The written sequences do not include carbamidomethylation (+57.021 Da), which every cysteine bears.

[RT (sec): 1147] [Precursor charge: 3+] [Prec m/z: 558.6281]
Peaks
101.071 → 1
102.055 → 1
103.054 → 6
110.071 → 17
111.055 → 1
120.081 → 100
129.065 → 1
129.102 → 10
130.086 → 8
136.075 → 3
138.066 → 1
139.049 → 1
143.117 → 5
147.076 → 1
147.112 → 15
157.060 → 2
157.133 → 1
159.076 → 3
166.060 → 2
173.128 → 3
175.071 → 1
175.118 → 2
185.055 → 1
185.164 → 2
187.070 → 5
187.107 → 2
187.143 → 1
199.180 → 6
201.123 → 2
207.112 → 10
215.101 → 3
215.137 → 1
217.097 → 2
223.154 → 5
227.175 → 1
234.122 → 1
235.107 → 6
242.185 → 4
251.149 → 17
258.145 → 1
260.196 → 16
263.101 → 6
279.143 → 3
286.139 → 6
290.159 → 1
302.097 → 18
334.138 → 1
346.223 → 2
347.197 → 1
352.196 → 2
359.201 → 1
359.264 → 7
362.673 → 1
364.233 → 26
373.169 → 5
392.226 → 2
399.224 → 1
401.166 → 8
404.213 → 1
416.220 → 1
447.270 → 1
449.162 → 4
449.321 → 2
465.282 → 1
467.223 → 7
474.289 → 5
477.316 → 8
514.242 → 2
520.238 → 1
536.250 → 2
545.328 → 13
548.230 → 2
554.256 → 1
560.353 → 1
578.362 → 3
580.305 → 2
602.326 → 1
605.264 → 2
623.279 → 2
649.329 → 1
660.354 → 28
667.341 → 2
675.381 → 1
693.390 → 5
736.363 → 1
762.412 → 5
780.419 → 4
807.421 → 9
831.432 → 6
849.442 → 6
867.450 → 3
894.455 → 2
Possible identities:
1. IIHLTDSSFDADVLK (high)
Modified residues: none; Theoretical neutral mass: 1672.8672 Da; Intensity explained: 85%; Bonds covered: 13 of 14
What each peak is: y1 = 147.11, y2 = 260.20, y3 = 359.26, y4 = 474.29, y5 = 545.33, y6 = 660.35, y7 = 807.42, y7^2 = 404.21, y8 = 894.46, b2 = 227.18, b3 = 364.23, b4 = 477.32, b5 = 578.36, b6 = 693.39, b6^2 = 347.20, b7 = 780.42, b8 = 867.45, y1-18 = 129.10, y1-17 = 130.09, y2-18 = 242.19, b3-18 = 346.22, b5-18 = 560.35, b6-18 = 675.38, b7-18 = 762.41, b8-18 = 849.44, a2 = 199.18, a4 = 449.32, int(SS-28) = 147.08, int(SS-18) = 157.06, int(DA-28) = 159.08, int(SS) = 175.07, int(DA) = 187.07, int(DV-28) = 187.11, int(LT-28) = 187.14, int(SF-28) = 207.11, int(DV) = 215.10, int(LT) = 215.14, int(SF-18) = 217.10, int(IH-28) = 223.15, int(SF) = 235.11, int(IH) = 251.15, int(FD) = 263.10, int(ADV) = 286.14, int(DAD) = 302.10, int(FDA) = 334.14, int(HLT) = 352.20, int(ADVL) = 399.22, int(DADV) = 401.17, int(FDAD) = 449.16, int(IHLT) = 465.28, int(HLTD) = 467.22, imm H = 110.07, imm F = 120.08

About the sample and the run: The peptides come from proteins digested with trypsin. Note that the data were acquired on Q Exactive HF with HCD fragmentation.